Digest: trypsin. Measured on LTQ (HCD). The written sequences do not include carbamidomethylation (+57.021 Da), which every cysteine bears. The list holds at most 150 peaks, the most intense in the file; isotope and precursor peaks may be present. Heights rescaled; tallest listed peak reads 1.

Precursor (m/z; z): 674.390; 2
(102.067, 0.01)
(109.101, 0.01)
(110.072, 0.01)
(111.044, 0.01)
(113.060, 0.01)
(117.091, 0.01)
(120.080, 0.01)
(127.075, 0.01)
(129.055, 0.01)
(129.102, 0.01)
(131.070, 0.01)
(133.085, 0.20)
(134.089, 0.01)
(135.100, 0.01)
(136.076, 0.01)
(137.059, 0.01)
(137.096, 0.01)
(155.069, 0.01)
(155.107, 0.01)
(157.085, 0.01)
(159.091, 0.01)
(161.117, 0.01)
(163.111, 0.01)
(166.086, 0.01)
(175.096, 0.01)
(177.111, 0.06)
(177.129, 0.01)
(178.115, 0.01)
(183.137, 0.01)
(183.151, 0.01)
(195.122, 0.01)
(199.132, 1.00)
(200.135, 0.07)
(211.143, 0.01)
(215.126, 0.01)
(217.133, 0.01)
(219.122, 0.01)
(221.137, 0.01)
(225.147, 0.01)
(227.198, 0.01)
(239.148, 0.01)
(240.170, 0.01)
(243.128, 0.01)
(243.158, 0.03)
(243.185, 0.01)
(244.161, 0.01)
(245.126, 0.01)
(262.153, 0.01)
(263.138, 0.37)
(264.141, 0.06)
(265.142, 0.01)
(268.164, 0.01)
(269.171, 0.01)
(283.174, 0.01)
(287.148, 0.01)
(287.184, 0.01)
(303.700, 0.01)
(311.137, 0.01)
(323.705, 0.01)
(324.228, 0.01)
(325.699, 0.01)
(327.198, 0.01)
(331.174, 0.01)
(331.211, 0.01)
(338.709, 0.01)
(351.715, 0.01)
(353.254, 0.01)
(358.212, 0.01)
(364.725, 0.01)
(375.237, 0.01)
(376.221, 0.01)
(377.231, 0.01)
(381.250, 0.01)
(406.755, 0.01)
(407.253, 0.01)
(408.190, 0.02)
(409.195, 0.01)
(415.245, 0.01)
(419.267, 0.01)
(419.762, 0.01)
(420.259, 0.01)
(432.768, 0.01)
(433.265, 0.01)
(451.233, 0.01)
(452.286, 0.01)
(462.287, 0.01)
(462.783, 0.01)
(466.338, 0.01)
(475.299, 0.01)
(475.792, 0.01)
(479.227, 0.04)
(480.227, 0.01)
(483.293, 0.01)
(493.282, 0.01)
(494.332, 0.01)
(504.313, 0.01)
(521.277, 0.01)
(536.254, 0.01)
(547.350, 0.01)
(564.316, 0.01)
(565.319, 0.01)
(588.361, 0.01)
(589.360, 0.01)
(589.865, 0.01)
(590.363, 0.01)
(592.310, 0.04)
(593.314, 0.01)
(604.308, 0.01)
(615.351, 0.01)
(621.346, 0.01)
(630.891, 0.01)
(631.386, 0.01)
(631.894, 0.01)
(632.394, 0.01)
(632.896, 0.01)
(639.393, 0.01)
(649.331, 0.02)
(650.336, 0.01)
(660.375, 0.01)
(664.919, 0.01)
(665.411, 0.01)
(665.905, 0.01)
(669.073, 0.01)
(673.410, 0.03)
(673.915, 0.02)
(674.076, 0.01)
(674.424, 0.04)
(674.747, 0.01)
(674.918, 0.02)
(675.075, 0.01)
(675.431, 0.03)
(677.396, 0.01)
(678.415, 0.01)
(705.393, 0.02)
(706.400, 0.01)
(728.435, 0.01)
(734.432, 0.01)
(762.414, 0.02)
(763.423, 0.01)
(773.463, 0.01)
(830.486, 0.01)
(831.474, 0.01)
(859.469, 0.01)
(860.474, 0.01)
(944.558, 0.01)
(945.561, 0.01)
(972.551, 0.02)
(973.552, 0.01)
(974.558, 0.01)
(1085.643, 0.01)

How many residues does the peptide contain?
12 residues long.

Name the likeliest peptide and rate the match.
IPFYAIGPIIPF (very high)

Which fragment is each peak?
immonium F (120.080), immonium Y (136.076), y1 (166.086), a2 (183.151), b2 (211.143), y2-H2O (245.126), y2 (263.138), y2 isotope (264.141), y2 2nd isotope (265.142), int IGP (268.164), int PII (324.228), b3 (358.212), y3 (376.221), int IGPI (381.250), int PFY (408.190), int PFY isotope (409.195), int PFYA (479.227), int PFYA isotope (480.227), a4 (493.282), b4 (521.277), a5 (564.316), a5 isotope (565.319), b5 (592.310), b5 isotope (593.314), int PFYAIG (649.331), int PFYAIG isotope (650.336), a6 (677.396), b6 (705.393), b6 isotope (706.400), b7 (762.414), b7 isotope (763.423), a8 (831.474), b8 (859.469), b8 isotope (860.474), a9 (944.558), a9 isotope (945.561), b9 (972.551), b9 isotope (973.552), b9 2nd isotope (974.558), b10 (1085.643)

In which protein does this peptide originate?
UDP-glycosyltransferase 86A2 (UGT86A2, Q9ZUV0), residues 250 to 261; it is shared, with other genes numbering 1.

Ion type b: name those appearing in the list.
b2, b3, b4, b5, b6, b7, b8, b9 and b10.

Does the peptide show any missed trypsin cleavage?
Count: 0.